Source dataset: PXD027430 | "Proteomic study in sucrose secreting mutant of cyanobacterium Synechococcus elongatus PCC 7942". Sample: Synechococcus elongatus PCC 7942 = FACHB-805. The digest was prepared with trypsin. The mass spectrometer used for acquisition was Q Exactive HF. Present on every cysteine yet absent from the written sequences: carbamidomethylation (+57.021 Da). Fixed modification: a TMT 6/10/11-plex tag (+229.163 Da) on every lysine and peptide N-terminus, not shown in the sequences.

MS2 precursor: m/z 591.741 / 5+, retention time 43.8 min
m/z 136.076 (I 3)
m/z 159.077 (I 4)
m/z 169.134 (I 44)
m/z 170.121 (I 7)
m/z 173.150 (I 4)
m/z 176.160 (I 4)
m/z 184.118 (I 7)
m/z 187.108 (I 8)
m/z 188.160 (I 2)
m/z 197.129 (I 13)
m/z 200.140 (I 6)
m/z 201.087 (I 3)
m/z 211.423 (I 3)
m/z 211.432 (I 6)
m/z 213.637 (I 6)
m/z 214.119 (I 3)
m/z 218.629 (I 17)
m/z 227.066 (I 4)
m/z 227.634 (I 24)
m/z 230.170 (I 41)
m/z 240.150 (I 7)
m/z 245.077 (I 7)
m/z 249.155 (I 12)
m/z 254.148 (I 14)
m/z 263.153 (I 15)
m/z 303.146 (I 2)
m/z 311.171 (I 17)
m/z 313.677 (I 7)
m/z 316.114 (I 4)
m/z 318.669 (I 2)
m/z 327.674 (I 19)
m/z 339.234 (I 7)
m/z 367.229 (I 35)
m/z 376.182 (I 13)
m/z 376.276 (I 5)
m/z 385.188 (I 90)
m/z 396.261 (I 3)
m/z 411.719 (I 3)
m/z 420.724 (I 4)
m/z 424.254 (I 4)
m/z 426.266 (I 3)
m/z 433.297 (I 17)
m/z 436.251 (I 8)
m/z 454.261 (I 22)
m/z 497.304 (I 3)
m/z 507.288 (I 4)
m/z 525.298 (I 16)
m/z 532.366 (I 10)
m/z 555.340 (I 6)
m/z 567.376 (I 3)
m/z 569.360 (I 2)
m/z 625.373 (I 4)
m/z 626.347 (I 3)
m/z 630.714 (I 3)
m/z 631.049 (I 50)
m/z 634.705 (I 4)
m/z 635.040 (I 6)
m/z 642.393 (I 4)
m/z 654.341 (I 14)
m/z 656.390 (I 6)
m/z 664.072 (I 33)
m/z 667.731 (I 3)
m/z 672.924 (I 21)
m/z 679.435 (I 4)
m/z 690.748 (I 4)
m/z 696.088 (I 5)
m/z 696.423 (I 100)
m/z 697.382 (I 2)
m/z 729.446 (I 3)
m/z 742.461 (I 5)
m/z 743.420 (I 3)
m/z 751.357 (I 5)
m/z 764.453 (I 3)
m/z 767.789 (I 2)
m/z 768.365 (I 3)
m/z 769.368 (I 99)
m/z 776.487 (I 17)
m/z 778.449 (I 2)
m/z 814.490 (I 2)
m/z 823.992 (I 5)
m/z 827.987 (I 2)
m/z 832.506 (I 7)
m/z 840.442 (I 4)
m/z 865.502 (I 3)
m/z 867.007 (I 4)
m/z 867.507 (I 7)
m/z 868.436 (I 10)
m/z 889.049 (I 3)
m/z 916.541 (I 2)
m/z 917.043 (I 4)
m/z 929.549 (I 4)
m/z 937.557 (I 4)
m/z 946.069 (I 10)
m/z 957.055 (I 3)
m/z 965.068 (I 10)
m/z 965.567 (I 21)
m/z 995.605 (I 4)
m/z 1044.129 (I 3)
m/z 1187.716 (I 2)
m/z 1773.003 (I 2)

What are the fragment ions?
y1 (376.28); y2 (433.30); y3 (532.37); y4 (679.44); y5 (776.49); y6 2+ (567.38); y8 2+ (672.92); y10 2+ (832.51); y10 3+ (555.34); y11 2+ (889.05); y12 2+ (946.07); y12 3+ (631.05); y13 2+ (995.61); y13 3+ (664.07); y14 2+ (1044.13); y14 3+ (696.42); y15 3+ (729.45); y16 3+ (767.79); b1 (367.23); b1 2+ (184.12); b2 (454.26); b2 2+ (227.63); b3 (525.30); b3 2+ (263.15); b4 (654.34); b4 2+ (327.67); b5 (769.37); b5 2+ (385.19); b6 (868.44); y9-NH3 2+ (742.46); y10-NH3 2+ (823.99); y12-NH3 2+ (937.56); b2-H2O (436.25); b2-H2O 2+ (218.63); b3-H2O (507.29); b3-H2O 2+ (254.15); b4-H2O 2+ (318.67); b5-H2O (751.36); b5-H2O 2+ (376.18); a1 (339.23); a2 (426.27); a3 (497.30); a4 (626.35); a6 (840.44); internal SA (159.08); internal VP-CO (169.13); internal VP (197.13); internal AE (201.09); internal VN (214.12); internal ED-H2O (227.07); internal ED (245.08); internal PVN (311.17); internal AED (316.11); internal PVNI (424.25); internal PNK (569.36); internal PVNIYR (743.42); immonium Y (136.08); cleaved tag (230.17)

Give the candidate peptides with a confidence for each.
HSAEDVPVNIYRPNKPFVGK (99%)

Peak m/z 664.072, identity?
m/z 664.072 = y13 3+; the last 13 residues (VNIYRPNKPFVGK), charge 3+.

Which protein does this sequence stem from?
Ferredoxin--NADP reductase (Synpcc7942_0978, Q31PL1), residues 106 to 125.